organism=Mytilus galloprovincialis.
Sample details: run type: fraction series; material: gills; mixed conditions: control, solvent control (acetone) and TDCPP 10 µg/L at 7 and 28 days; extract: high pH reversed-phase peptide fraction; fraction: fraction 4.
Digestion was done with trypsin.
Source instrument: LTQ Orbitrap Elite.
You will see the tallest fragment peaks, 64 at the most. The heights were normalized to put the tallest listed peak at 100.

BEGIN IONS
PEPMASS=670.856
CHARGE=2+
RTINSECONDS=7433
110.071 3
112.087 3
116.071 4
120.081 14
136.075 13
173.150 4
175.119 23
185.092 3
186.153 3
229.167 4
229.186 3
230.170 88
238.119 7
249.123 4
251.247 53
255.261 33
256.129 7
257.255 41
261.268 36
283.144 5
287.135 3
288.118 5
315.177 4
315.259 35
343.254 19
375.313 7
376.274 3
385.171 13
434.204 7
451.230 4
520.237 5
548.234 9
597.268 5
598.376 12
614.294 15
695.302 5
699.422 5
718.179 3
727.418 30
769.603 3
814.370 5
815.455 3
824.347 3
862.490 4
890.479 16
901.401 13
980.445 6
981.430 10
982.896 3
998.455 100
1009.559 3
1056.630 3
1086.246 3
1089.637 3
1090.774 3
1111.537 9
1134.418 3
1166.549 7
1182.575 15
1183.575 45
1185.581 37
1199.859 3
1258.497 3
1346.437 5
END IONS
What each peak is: 175.12 [y1 +R] | 451.23 [y3 +FE] | 614.29 [y4 +Y] | 814.37 [y6 +AE] | 901.40 [y7 +S] | 998.46 [y8 +P] | 343.25 [b1 +[+229.1629]-L] | 598.38 [b4 +PSA] | 727.42 [b5 +E] | 890.48 [b6 +Y] | 287.14 [y2-NH3] | 434.20 [y3-NH3] | 597.27 [y4-NH3] | 980.45 [y8-H2O] | 981.43 [y8-NH3] | 315.26 [a1] | 699.42 [a5] | 862.49 [a6] | 238.12 [internal PSA-H2O] | 256.13 [internal PSA] | 288.12 [internal SAE] | 385.17 [internal PSAE] | 548.23 [internal PSAEY] | 695.30 [internal PSAEYF] | 112.09 [R-NH3 immonium] | 120.08 [F immonium] | 136.08 [Y immonium] | 230.17 [tag ion]
Peptide candidates:
1) [+229.1629]-LPSAEYFER	99%
Modifications: a TMT 6/10/11-plex tag on the N-terminus; Chemical formula: C59[13C]4H94N13[15N]O18; Intensity explained: 56%; Measured neutral mass: 1339.697 Da; Residues the ladder does not order: F7-E8